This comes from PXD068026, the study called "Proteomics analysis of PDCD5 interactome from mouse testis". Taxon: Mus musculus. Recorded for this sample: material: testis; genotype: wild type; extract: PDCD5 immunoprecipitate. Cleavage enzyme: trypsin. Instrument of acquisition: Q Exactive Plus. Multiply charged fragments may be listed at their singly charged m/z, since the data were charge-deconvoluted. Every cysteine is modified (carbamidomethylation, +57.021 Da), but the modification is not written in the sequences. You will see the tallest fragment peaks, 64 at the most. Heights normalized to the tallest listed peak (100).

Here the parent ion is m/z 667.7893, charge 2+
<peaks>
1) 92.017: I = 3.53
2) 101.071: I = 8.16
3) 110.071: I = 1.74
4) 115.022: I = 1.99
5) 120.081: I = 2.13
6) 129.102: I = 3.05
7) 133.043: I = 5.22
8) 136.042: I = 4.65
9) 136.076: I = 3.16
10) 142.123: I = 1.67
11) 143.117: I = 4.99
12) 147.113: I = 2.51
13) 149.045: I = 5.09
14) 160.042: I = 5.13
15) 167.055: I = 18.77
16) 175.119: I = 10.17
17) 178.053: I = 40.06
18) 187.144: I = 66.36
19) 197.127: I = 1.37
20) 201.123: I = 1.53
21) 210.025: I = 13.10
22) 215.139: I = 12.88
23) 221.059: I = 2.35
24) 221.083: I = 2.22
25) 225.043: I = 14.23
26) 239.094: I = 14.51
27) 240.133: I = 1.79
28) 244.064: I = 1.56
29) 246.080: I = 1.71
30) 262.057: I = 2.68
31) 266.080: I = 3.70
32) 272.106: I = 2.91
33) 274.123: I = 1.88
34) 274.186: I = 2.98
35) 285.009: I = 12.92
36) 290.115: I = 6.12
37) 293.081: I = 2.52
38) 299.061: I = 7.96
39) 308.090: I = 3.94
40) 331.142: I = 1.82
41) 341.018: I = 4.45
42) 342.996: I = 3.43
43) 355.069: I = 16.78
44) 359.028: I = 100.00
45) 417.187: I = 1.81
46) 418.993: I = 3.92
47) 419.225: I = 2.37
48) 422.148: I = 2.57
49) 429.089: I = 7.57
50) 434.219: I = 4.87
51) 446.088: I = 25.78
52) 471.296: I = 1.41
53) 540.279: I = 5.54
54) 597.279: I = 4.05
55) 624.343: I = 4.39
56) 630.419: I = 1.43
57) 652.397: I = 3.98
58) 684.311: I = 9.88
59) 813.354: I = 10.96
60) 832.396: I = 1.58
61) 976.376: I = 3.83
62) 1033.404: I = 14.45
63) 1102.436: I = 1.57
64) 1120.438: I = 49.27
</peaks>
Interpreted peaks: C(cam) immonium = 133.04 | Y immonium = 136.08 | y1 = 175.12 | a2 = 187.14 | b2-H2O = 197.13 | b2 = 215.14 | y2 = 274.19 | internal SGM(+31.99) = 308.09 | y3-NH3 = 417.19 | y3 = 434.22 | y4 = 597.28 | y5 = 684.31 | y6 = 813.35 | y7 = 976.38 | y8 = 1033.40 | y9-H2O = 1102.44 | y9 = 1120.44
Hits:
1. TLSGM(+31.99)ESYCVR - fairly confident, 90%
PTMs: dioxidation on M5
Chemical formula: C53H87N15O21S2
Calculated monoisotopic mass: 1333.5642 Da
Matched intensity: 35%
Bonds covered: 9 of 10
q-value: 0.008
Protein match: T-complex protein 1 subunit delta (Cct4, P80315)
Organism: Mus musculus
Measured neutral mass: 1333.564 Da
Residues whose order the peaks leave open: T1-L2